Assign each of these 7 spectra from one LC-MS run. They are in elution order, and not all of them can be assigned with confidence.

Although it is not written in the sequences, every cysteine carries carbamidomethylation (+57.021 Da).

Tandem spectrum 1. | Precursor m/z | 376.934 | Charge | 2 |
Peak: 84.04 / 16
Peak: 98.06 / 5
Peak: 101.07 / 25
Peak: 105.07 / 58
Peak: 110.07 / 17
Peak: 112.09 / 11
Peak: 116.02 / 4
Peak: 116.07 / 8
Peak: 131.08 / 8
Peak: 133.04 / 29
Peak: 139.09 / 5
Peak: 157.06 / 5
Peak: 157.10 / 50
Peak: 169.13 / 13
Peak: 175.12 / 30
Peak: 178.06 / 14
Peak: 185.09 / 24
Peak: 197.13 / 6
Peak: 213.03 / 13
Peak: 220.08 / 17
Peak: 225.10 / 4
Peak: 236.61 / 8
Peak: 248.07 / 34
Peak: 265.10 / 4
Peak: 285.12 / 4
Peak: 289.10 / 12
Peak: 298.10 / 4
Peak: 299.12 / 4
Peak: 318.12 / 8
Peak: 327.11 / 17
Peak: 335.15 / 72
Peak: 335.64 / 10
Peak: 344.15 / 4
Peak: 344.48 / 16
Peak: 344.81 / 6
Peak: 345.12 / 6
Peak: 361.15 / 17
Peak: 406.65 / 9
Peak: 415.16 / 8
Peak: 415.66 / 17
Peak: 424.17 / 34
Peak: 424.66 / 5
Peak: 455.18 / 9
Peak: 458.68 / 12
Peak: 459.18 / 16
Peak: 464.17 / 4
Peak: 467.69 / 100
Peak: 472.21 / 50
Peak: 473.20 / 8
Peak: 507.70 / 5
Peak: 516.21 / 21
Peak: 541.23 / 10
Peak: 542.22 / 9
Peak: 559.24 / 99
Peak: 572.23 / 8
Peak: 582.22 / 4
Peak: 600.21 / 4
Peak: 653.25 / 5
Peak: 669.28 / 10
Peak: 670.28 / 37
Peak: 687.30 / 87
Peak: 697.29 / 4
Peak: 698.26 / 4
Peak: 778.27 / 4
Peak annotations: no ion series assigned
Proposed peptide: no peptide assigned

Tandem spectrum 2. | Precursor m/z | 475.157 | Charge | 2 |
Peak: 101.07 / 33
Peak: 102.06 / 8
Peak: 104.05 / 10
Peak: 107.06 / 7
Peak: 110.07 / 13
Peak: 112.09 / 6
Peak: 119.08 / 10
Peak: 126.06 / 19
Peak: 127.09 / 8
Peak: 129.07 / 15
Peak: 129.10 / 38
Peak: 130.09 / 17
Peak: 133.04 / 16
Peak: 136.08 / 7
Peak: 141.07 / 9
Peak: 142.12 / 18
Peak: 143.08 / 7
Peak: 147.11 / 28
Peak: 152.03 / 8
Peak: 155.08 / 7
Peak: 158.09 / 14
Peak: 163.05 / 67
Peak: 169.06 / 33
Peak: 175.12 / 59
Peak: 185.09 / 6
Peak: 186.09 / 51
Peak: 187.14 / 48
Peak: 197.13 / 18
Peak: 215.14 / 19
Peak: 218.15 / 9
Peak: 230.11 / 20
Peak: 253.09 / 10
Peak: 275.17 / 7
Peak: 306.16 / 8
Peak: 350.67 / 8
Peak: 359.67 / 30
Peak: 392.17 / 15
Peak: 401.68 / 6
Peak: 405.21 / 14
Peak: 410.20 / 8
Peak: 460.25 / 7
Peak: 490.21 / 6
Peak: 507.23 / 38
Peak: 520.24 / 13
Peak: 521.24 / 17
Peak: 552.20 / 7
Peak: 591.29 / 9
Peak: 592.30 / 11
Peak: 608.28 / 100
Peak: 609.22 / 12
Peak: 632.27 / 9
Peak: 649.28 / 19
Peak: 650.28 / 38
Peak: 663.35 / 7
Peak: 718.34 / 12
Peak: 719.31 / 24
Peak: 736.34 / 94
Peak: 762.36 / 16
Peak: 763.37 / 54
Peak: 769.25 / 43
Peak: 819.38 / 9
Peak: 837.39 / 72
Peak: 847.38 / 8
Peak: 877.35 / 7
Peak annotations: no ion series assigned
Proposed peptide: unassigned

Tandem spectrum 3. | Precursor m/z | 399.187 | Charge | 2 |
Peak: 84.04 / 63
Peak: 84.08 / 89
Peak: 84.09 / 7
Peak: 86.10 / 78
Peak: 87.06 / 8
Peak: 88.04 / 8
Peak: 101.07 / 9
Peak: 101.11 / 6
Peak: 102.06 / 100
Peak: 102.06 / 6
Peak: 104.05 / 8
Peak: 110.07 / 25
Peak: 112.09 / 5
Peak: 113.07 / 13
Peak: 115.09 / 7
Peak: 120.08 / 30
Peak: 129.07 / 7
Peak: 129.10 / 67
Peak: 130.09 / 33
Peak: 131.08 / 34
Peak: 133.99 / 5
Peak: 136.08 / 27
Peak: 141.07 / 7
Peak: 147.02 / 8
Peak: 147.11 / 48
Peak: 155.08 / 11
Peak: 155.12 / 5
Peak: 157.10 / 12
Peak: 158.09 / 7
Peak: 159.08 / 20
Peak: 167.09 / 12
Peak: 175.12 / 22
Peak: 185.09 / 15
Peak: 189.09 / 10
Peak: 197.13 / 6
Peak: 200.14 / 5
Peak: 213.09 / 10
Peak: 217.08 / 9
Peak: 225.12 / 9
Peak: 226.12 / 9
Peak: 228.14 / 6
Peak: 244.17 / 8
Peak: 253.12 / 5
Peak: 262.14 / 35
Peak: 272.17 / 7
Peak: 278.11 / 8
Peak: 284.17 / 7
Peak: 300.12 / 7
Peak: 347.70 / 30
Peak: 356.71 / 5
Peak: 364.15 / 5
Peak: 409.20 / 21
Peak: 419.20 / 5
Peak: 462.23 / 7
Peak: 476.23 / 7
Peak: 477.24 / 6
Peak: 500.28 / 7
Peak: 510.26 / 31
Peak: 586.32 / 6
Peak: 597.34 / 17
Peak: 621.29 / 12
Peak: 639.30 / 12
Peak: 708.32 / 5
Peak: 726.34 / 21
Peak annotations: 147.11 -> y1, 262.14 -> y2, 510.26 -> y4, 639.30 -> y5, 726.34 -> y6, 159.08 -> b2, 129.10 -> y1-H2O, 130.09 -> y1-NH3, 621.29 -> y5-H2O, 708.32 -> y6-H2O, 141.07 -> b2-H2O, 131.08 -> a2, 364.15 -> internal-TFD, 84.04 -> imm E-H2O, 84.08 -> imm K-NH3, 88.04 -> imm D, 101.11 -> imm K, 102.06 -> imm E, 120.08 -> imm F
Proposed peptide: ASETFDK
Confidence: near certain

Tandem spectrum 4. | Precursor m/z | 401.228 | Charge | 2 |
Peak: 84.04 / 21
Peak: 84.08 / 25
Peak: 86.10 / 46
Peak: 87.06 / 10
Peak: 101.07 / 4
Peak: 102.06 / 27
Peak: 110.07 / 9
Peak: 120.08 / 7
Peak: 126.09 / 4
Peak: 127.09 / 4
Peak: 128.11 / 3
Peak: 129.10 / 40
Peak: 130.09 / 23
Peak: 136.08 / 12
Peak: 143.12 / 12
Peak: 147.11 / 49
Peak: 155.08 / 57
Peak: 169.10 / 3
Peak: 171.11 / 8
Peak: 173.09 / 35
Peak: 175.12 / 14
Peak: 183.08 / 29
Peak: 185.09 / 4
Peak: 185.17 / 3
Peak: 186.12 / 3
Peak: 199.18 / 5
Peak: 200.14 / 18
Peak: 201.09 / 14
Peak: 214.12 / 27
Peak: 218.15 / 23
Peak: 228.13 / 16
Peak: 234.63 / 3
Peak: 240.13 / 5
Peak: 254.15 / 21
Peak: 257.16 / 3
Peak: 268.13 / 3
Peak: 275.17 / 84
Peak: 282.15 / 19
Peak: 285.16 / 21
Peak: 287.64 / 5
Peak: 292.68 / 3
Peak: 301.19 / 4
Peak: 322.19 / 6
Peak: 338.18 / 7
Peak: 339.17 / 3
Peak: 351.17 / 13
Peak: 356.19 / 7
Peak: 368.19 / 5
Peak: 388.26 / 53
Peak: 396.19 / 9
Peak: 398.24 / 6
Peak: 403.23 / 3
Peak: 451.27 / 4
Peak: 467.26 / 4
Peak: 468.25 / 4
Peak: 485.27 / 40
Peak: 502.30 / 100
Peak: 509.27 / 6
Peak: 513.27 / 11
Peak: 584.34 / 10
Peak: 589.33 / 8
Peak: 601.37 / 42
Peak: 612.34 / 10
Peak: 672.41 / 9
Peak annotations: 147.11 -> y1, 218.15 -> y2, 275.17 -> y3, 388.26 -> y4, 502.30 -> y5, 601.37 -> y6, 301.19 -> y6 2+, 672.41 -> y7, 201.09 -> b2, 129.10 -> y1-H2O, 130.09 -> y1-NH3, 200.14 -> y2-H2O, 257.16 -> y3-H2O, 485.27 -> y5-NH3, 584.34 -> y6-NH3, 292.68 -> y6-NH3 2+, 183.08 -> b2-H2O, 282.15 -> b3-H2O, 396.19 -> b4-H2O, 509.27 -> b5-H2O, 102.06 -> a1, 173.09 -> a2, 143.12 -> internal-AV-CO, 171.11 -> internal-AV, 186.12 -> internal-VN-CO, 214.12 -> internal-VN, 228.13 -> internal-NL, 285.16 -> internal-AVN, 356.19 -> internal-NLGA, 398.24 -> internal-AVNL, 84.04 -> imm E-H2O, 84.08 -> imm K-NH3, 86.10 -> imm L/I, 87.06 -> imm N
Proposed peptide: EAVNLGAK
Confidence: near certain

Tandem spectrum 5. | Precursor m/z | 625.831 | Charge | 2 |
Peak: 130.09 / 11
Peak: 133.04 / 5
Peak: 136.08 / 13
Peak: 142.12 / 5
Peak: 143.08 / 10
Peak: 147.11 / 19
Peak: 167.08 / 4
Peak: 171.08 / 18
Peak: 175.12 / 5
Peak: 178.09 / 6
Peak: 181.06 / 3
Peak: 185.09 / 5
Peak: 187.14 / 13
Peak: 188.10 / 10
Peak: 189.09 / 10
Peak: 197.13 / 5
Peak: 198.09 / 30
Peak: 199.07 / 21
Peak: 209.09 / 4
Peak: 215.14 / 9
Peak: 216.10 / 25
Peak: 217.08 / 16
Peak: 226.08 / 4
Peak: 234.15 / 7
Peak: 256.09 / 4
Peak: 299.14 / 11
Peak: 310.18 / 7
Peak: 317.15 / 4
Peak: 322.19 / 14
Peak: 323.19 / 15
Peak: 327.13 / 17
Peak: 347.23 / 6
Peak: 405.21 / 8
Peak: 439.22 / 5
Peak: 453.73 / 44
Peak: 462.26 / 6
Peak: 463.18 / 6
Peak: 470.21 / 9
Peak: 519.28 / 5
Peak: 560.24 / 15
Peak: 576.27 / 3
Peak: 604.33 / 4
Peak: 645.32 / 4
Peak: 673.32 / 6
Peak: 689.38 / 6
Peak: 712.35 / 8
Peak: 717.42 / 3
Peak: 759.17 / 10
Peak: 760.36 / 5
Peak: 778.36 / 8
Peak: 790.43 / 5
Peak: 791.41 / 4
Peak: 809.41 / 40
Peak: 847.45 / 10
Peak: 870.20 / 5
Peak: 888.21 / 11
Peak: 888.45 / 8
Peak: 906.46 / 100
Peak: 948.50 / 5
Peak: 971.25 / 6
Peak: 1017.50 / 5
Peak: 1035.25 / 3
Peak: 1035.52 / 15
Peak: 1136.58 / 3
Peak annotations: no ion series assigned
Proposed peptide: unknown

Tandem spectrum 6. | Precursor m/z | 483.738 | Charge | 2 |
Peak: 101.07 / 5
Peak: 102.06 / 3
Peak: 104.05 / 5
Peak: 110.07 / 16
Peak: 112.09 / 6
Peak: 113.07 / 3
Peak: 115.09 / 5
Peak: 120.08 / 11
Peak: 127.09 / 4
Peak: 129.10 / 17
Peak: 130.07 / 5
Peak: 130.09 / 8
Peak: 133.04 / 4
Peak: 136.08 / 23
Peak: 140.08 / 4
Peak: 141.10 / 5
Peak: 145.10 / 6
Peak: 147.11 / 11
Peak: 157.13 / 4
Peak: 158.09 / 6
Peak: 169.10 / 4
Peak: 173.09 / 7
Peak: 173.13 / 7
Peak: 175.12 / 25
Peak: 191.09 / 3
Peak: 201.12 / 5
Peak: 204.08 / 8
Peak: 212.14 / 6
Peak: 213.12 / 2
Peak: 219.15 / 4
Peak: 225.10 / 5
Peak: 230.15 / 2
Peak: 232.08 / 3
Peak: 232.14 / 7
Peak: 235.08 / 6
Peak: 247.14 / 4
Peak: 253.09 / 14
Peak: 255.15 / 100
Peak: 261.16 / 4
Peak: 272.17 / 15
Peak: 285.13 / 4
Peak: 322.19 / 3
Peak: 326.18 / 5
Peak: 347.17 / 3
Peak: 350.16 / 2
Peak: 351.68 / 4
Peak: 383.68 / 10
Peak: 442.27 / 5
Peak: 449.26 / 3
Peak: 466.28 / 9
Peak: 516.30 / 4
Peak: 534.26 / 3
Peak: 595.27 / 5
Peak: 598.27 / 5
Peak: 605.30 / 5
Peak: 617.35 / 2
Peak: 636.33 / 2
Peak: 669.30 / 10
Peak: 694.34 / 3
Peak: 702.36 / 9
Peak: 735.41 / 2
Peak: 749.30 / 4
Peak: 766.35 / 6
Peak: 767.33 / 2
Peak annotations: 147.11 -> y1, 261.16 -> y2, 636.33 -> y5, 735.41 -> y6, 232.08 -> b2, 129.10 -> y1-H2O, 130.09 -> y1-NH3, 133.04 -> a1, 204.08 -> a2, 102.06 -> imm E, 120.08 -> imm F
Proposed peptide: CAVEFVNK
Confidence: toss-up
Other possibilities: ISPAEM[Oxidation]FR [long shot]
More than one peptide fits the precursor and some of the fragments.

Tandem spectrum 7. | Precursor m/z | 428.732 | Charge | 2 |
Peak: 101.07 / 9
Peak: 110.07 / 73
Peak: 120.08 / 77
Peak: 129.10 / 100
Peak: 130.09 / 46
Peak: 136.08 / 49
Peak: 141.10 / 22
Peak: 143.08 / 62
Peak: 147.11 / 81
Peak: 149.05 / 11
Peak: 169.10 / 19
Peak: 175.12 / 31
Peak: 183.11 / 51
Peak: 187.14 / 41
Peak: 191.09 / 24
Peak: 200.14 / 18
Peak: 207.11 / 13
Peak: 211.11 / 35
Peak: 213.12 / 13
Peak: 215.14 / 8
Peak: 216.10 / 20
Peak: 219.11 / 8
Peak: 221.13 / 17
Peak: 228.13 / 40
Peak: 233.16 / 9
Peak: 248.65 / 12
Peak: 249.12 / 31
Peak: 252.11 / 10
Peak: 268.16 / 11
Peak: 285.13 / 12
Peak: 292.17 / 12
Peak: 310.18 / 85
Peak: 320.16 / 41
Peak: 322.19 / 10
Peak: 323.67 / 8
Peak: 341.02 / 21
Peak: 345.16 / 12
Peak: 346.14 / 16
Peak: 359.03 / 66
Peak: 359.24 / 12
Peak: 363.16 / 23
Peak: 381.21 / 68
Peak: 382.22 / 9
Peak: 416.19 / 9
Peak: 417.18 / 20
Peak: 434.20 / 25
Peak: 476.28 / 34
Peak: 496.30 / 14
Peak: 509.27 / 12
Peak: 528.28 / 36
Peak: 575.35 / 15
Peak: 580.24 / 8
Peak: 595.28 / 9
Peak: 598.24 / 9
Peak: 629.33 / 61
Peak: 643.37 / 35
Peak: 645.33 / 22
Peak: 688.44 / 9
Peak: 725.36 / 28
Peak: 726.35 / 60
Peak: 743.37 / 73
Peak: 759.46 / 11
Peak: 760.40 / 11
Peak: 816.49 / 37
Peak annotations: 147.11 -> y1, 310.18 -> y2, 381.21 -> y3, 528.28 -> y4, 629.33 -> y5, 743.37 -> y6, 228.13 -> b2, 129.10 -> y1-H2O, 130.09 -> y1-NH3, 292.17 -> y2-H2O, 725.36 -> y6-H2O, 726.35 -> y6-NH3, 211.11 -> b2-NH3, 200.14 -> a2, 216.10 -> internal-NT, 219.11 -> internal-FA, 221.13 -> internal-TF-CO, 249.12 -> internal-TF, 320.16 -> internal-TFA, 345.16 -> internal-NTF-H2O, 363.16 -> internal-NTF, 434.20 -> internal-NTFA, 120.08 -> imm F, 136.08 -> imm Y
Proposed peptide: LNTFAYK
Confidence: near certain

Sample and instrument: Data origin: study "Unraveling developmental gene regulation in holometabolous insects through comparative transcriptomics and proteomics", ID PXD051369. Derived from Bombyx mori. Sample details: material: whole animal; time: egg, freshly laid (white); stage: egg. The proteins underwent trypsin digestion. Run on Orbitrap Exploris 480, fragmented with HCD.